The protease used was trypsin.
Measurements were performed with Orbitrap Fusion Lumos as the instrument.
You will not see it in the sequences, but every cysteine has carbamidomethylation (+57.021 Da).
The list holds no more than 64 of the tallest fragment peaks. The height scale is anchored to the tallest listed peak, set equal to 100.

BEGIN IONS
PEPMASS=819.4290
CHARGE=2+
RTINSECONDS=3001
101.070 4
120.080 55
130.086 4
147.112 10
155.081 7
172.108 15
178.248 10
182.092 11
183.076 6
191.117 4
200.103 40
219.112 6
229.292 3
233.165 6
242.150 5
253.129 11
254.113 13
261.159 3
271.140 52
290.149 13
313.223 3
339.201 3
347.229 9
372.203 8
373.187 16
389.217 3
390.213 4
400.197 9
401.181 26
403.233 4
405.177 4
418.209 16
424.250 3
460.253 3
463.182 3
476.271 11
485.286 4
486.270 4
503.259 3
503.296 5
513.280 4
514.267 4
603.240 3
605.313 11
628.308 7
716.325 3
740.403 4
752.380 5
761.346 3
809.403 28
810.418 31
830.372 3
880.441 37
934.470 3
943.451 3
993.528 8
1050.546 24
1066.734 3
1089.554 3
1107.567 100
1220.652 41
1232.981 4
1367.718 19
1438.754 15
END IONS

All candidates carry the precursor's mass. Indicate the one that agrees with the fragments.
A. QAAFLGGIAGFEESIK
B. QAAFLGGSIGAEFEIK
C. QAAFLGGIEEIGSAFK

Option A, QAAFLGGIAGFEESIK. The matched b and y ions number 16 for A, 10 for B and 11 for C.

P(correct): 99%
What each peak is: 147.112 y1, 347.229 y3, 476.271 y4, 605.313 y5, 752.380 y6, 809.403 y7, 880.441 y8, 993.528 y9, 1050.546 y10, 1107.567 y11, 1220.652 y12, 1367.718 y13, 1438.754 y14, 200.103 b2, 271.140 b3, 418.209 b4, 130.086 y1-NH3, 1089.554 y11-H2O, 182.092 b2-H2O, 183.076 b2-NH3, 253.129 b3-H2O, 254.113 b3-NH3, 400.197 b4-H2O, 401.181 b4-NH3, 513.280 b5-H2O, 514.267 b5-NH3, 628.308 b7-NH3, 740.403 b8-H2O, 101.070 a1, 172.108 a2, 390.213 a4, 810.418 p-H2O^2, 191.117 int AF-CO, 219.112 int AF, 233.165 int FL-CO, 242.150 int GIA, 261.159 int FL, 290.149 int AAF, 389.217 int AFLG, 403.233 int AAFL, 405.177 int AGFE, 463.182 int GFEE, 120.080 F immonium